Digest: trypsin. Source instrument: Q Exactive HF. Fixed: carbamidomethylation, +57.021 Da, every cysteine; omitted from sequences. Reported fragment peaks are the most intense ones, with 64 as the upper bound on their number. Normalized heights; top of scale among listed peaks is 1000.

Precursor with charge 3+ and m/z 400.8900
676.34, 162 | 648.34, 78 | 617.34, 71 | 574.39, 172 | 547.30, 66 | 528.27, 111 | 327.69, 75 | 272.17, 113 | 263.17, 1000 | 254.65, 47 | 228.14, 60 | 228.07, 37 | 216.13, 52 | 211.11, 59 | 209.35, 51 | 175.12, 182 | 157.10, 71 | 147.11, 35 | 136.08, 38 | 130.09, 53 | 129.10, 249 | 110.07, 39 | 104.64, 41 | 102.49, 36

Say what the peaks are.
{"y1": 175.12, "y2": 272.17, "y4^2": 263.17, "y5^2": 327.69, "b4": 547.30, "b5": 676.34, "y4-NH3^2": 254.65, "y8-NH3^2": 528.27, "a5": 648.34}

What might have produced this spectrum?
KFRDEPRPR
Confidence: 98%
Other contenders: none

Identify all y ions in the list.
y1, y2, y4 and y5.